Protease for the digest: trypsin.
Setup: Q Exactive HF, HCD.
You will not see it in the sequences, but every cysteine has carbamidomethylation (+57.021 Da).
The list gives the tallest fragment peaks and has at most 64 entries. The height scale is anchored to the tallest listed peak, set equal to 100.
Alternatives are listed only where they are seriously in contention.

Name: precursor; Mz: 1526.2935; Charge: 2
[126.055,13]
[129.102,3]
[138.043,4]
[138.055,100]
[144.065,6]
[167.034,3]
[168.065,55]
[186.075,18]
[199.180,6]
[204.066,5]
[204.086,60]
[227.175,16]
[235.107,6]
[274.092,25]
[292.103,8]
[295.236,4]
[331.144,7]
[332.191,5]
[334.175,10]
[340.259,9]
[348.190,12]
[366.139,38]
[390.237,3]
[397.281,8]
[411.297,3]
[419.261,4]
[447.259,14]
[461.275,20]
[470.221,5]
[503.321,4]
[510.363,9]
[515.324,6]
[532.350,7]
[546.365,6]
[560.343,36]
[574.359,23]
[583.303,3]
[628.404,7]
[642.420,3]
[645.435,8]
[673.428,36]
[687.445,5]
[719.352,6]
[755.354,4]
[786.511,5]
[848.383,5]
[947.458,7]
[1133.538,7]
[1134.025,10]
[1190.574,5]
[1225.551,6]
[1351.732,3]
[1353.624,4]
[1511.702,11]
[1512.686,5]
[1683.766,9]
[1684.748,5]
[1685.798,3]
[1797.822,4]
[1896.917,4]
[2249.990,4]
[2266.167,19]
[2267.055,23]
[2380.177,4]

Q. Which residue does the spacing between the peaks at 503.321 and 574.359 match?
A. The distance between the peaks is 71.038, which fits the residue mass of alanine (A), 71.037.

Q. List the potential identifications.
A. LLIYAVLPTGDVIGDSAKYDVENCLANK [0.99]

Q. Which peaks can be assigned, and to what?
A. 332.191 y3 | 719.352 y6 | 848.383 y7 | 947.458 y8 | 1225.551 y10 | 1353.624 y11 | 1511.702 y13 | 1683.766 y15 | 1133.538 y21^2 | 227.175 b2 | 340.259 b3 | 503.321 b4 | 574.359 b5 | 673.428 b6 | 786.511 b7 | 129.102 y1-H2O | 199.180 a2 | 546.365 a5 | 645.435 a6 | 334.175 int(YAV) | 348.190 int(IYA) | 390.237 int(LIY) | 447.259 int(IYAV) | 461.275 int(LIYA) | 470.221 int(PTGDV)

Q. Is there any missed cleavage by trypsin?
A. Missed cleavage count: 1; located after K18.

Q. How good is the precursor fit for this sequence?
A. The calculated m/z is 1526.2890, so the error is +3.0 ppm.

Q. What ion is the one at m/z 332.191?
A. m/z 332.191 = y3; the last 3 residues (ANK), charge 1+.